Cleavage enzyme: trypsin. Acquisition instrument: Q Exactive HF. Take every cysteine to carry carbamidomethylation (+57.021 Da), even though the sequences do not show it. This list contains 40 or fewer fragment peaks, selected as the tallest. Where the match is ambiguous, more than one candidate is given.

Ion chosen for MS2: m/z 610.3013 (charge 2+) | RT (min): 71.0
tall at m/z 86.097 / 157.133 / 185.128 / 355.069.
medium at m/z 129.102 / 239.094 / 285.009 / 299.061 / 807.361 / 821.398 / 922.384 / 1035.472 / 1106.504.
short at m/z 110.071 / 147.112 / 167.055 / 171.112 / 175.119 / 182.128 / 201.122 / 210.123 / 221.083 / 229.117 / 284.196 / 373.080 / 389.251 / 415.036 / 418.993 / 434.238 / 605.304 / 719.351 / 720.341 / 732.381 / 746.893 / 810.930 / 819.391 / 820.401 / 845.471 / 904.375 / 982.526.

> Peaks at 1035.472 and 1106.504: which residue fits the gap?
A residue mass of 71.037, that of alanine (A), matches the observed gap of 71.032.

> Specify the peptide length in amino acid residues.
11 residues in total.

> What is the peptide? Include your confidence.
IALDSDGNWTK
ID confidence: very high, 99%

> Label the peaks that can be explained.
[(86.097, "immonium L/I"), (129.102, "y1-H2O+"), (147.112, "y1+"), (157.133, "a2+"), (185.128, "b2+"), (201.122, "int. LD-CO"), (229.117, "int. LD"), (434.238, "y3+"), (605.304, "y5+"), (807.361, "y7+"), (904.375, "y8-H2O+"), (922.384, "y8+"), (1035.472, "y9+"), (1106.504, "y10+")]

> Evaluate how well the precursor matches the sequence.
The mass error is 0.0 ppm, as the calculated m/z is 610.3013.

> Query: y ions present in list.
y1, y3, y5, y7, y8, y9 and y10.

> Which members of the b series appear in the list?
b2.